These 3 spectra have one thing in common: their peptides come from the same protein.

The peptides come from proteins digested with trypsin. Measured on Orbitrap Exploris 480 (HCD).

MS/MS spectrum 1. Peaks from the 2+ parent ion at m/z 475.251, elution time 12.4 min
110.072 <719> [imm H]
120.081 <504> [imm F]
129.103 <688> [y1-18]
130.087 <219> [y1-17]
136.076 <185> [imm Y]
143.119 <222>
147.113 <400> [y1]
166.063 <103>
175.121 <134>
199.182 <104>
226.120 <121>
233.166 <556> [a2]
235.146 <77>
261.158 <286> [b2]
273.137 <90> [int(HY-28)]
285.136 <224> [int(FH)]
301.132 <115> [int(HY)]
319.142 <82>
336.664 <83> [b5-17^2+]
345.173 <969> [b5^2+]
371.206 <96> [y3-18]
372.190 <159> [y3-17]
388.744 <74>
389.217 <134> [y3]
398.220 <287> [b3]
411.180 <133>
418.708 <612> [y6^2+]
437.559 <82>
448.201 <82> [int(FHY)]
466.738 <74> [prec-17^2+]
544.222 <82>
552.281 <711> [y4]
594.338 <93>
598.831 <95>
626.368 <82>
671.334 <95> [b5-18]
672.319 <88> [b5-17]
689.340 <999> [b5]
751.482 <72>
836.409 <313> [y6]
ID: IFHYQNK (99%)

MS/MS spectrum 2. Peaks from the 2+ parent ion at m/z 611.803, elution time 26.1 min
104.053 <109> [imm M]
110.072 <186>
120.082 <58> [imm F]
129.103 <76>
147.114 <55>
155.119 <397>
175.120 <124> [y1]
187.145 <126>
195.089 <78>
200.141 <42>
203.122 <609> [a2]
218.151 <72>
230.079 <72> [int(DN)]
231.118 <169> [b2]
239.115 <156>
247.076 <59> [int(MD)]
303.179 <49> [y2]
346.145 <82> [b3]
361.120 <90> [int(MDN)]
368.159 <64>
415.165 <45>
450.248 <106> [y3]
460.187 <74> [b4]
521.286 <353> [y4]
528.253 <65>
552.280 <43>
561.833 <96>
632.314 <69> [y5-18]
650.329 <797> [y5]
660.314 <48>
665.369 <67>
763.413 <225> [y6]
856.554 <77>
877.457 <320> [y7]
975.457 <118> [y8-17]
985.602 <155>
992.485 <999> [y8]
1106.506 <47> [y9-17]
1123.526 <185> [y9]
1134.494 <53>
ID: VMDNIEAFQR (99%)
Apparently also in the isolation window: THEALILLDAK, charge 2, m/z 612.36; its peaks: 147.11 [y1], 218.15 [y2], 239.12 [b2], 368.16 [b3], 552.28 [b5], 665.37 [b6], 856.55 [y8], 985.60 [y9]

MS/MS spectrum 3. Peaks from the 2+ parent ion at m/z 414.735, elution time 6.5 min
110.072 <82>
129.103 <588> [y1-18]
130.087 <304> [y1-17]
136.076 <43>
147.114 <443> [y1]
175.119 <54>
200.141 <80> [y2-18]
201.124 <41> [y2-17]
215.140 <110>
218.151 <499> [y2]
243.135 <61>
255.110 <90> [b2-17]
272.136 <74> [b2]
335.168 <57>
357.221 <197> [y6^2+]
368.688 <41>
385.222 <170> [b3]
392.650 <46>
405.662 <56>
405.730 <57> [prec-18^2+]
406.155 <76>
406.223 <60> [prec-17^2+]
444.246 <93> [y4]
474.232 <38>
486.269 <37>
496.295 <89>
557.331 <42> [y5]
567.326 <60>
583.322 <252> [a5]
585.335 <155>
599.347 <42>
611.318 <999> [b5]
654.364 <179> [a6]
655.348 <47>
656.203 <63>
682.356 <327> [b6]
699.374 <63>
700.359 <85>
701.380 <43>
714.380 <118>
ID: DRIPEAK (99%)

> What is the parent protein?
Radical SAM protein (C3Y92_20420, A0A4P6I683, Solidesulfovibrio carbinolicus).

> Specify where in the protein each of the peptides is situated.
IFHYQNK (9-15), DRIPEAK (64-70), VMDNIEAFQR (164-173).

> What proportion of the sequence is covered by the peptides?
24 of the 355 residues, or 7%.